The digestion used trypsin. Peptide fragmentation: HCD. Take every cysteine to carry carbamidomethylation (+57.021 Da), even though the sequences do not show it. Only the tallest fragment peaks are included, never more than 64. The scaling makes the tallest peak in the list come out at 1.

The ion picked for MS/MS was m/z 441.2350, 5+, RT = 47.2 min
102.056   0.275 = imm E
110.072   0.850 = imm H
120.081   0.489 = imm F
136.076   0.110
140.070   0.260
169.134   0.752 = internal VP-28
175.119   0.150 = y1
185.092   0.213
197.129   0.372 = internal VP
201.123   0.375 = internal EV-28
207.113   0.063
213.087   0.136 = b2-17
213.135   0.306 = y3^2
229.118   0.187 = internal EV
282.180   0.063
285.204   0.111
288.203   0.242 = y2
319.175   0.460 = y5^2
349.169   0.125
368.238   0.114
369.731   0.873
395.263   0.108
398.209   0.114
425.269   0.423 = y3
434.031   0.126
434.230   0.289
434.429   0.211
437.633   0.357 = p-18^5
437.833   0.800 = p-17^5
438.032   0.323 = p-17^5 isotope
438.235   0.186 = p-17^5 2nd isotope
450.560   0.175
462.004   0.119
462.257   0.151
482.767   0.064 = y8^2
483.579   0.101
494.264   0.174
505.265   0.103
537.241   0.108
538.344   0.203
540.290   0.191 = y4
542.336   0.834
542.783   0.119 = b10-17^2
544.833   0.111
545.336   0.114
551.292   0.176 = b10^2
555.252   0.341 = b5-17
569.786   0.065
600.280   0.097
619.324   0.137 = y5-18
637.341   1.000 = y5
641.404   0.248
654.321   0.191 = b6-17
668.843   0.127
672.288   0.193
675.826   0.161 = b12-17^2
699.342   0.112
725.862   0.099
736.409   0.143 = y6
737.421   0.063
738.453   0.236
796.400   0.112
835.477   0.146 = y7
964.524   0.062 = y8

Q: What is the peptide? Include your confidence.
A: QTEGRVPVFSHEVVPDHLR
How sure: 0.99

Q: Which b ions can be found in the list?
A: b10.

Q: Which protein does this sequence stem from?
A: Mediator of RNA polymerase II transcription subunit 8 (MED8, Q96G25), residues 92 to 110.

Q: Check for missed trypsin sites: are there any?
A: The number of missed sites is 1: after R5.